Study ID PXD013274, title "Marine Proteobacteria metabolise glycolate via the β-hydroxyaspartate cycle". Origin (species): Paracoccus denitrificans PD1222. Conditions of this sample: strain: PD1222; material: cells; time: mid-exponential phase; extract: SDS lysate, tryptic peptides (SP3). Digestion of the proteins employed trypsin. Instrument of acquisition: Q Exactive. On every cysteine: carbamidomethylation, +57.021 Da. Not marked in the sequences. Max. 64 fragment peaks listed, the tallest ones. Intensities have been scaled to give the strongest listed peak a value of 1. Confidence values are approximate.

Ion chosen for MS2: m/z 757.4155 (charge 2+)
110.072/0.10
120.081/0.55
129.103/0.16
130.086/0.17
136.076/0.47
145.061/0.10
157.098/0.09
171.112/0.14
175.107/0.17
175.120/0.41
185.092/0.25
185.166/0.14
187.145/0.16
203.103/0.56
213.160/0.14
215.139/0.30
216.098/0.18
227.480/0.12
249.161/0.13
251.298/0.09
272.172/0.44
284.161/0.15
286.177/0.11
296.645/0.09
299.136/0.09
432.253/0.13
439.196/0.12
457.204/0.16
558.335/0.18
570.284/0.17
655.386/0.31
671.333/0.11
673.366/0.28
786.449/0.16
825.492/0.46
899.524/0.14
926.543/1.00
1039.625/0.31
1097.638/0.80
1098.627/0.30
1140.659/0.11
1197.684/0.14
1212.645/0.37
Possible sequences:
* TTVDPTLIDGAALAR	secure, 99%
PTMs: none; Molecular formula: C65H112N18O23; Mass error: +1.1 ppm; Intensity explained: 33%; Bond coverage: 8 of 14; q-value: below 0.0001; Protein match: Anaerobic ribonucleoside-triphosphate reductase activating protein (Pden_2987, A1B6C6); Residues: 161-175; Protein's organism: Paracoccus denitrificans; Neutral mass: 1512.816 Da
Labelled peaks: [(1097.638, "y11"), (203.103, "b2"), (175.120, "y1"), (1212.645, "y12"), (673.366, "y7"), (185.092, "b2-H2O"), (558.335, "y6"), (175.107, "a2"), (786.449, "y8"), (284.161, "b3-H2O"), (899.524, "y9")]